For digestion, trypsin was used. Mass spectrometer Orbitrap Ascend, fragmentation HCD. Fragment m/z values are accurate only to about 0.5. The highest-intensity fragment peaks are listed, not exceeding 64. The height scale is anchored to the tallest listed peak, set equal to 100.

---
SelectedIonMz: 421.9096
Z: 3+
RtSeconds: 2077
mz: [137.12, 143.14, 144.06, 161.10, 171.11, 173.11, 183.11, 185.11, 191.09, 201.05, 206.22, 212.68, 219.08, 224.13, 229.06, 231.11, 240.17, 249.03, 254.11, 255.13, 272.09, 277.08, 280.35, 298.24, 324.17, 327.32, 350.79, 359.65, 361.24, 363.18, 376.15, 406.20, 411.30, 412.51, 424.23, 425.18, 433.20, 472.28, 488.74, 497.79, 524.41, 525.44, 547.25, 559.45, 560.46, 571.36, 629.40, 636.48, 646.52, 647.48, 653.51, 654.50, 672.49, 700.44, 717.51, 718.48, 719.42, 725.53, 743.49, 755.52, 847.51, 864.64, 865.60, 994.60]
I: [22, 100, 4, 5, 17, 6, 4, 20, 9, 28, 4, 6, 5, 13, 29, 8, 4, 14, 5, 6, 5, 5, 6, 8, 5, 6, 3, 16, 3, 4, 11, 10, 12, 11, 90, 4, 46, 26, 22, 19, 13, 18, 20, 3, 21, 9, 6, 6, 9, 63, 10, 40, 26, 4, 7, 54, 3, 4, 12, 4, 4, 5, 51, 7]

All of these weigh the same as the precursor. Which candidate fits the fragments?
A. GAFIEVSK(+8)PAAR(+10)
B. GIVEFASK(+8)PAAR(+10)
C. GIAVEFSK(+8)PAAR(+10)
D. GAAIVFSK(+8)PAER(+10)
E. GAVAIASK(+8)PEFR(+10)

Candidate B.

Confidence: 99%
Fragment ions: 143.14 [a2], 171.11 [b2], 185.11 [y1], 212.68 [y4^2+], 324.17 [y6^2+], 327.32 [y3], 406.20 [y4-H2O], 424.23 [y4], 425.18 [y4 13C], 433.20 [y8^2+], 497.79 [y9^2+], 547.25 [y10^2+], 560.46 [y5], 629.40 [y6-H2O], 647.48 [y6], 700.44 [y7-H2O], 718.48 [y7], 719.42 [y7 13C], 847.51 [y8-H2O], 865.60 [y8], 994.60 [y9]